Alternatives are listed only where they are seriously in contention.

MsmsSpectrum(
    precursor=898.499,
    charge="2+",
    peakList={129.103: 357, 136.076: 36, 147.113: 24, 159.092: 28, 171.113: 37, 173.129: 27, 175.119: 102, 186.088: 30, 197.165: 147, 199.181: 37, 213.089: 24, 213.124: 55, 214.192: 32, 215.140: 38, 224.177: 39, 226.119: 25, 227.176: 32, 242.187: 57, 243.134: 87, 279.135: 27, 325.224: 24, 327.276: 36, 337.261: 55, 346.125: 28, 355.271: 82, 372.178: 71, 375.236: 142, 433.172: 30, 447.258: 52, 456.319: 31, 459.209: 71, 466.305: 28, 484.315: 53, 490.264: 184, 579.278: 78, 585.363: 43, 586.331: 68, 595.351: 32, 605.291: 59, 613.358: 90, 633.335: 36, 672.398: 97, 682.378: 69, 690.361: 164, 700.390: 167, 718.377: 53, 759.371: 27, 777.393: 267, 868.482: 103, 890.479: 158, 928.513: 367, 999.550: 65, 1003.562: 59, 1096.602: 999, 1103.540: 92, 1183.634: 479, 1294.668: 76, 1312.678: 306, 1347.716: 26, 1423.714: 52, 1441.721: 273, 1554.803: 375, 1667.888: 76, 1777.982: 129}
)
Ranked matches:
#1 KILEESPAPLLDDVTR (99%)
Mods: none; Formula: C79H134N20O27; Matched intensity: 71%; Backbone bonds with an ion: 13 of 15; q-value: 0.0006; From protein: Uncharacterized protein (SMACR_01282, A0A8S8ZXI4); Taxon: Sordaria macrospora
Ions assigned:
  175.119 y1 +R
  375.236 y3 +VT
  490.264 y4 +D
  605.291 y5 +D
  718.377 y6 +L
  928.513 y8 +PL
  999.550 y9 +A
  1096.602 y10 +P
  1183.634 y11 +S
  1312.678 y12 +E
  1441.721 y13 +E
  1554.803 y14 +L
  1667.888 y15 +I
  242.187 b2 +KI
  355.271 b3 +L
  484.315 b4 +E
  613.358 b5 +E
  700.390 b6 +S
  868.482 b8 +PA
  1294.668 y12-H2O
  1423.714 y13-H2O
  224.177 b2-H2O
  337.261 b3-H2O
  466.305 b4-H2O
  595.351 b5-H2O
  682.378 b6-H2O
  214.192 a2
  327.276 a3
  456.319 a4
  585.363 a5
  672.398 a6
  199.181 internal IL-CO
  215.140 internal LE-CO
  227.176 internal IL
  243.134 internal LE
  346.125 internal EES
  372.178 internal LEE
  459.209 internal LEES

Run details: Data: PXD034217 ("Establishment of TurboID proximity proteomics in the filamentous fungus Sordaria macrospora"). The material is from Sordaria macrospora. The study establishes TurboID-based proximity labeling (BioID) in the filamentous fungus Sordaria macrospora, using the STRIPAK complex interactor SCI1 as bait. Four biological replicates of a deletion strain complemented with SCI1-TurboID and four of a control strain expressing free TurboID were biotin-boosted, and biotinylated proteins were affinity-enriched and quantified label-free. The digesting enzyme was trypsin. Mass spectrometer used: Q Exactive HF. Multiply charged fragments may be listed at their singly charged m/z, since the data were charge-deconvoluted.